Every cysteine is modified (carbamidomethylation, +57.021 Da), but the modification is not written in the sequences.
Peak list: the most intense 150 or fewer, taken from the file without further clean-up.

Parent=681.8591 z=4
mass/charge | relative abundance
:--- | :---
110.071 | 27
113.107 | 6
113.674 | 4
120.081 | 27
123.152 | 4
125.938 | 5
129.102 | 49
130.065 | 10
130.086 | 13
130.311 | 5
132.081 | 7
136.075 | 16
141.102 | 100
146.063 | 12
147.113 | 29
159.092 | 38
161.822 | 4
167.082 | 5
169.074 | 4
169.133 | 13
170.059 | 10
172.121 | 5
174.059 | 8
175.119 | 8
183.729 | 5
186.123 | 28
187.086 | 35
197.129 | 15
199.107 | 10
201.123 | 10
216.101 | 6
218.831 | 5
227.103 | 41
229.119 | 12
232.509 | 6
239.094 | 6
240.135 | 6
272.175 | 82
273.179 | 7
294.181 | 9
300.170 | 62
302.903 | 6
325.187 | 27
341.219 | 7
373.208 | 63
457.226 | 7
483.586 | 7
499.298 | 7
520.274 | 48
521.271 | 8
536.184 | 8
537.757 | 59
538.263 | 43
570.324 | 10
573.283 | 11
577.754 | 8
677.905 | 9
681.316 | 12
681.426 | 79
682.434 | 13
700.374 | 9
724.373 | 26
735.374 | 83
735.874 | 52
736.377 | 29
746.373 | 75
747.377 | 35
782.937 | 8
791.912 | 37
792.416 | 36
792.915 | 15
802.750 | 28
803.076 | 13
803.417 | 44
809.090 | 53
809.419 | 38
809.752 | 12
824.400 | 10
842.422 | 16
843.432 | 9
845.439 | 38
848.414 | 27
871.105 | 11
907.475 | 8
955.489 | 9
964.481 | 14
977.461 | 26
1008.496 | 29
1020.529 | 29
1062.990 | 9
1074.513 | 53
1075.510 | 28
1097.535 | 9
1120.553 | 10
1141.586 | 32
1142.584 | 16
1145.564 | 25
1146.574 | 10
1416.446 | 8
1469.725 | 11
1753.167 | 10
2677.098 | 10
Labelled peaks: 147.113 y1, 373.208 y3, 520.274 y4, 746.373 y6, 845.439 y7, 1008.496 y8, 1145.564 y9, 573.283 y9²⁺, 1469.725 y12, 735.374 y12²⁺, 791.912 y13²⁺, 300.170 b2, 1141.586 b10, 129.102 y1-H2O, 130.086 y1-NH3, 272.175 a2, 169.133 internal-PV-CO, 186.123 internal-GK, 197.129 internal-PV, 199.107 internal-PE-CO, 201.123 internal-LD-CO, 227.103 internal-PE, 229.119 internal-LD, 325.187 internal-PVQ, 457.226 internal-LDLD, 724.373 internal-PVQHYV, 110.071 H immonium, 120.081 F immonium, 136.075 Y immonium, 159.092 W immonium, 273.179 a2+i, 735.874 y12²⁺+i, 736.377 y12²⁺+2i, 747.377 y6+i, 792.416 y13²⁺+i, 792.915 y13²⁺+2i, 1142.584 b10+i, 1146.574 y9+i
Proposed peptide: LWEAGKLDLDIPVQHYVPEFPEK at M+1
Reliability: probable, 90%
Mods: none; Formula: C129H191N29O36; Theoretical neutral mass: 2722.4007 Da; Explained intensity: 53%

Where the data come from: The sample originates from Homo sapiens. Digestion protease: trypsin. Fragment ions were generated by HCD.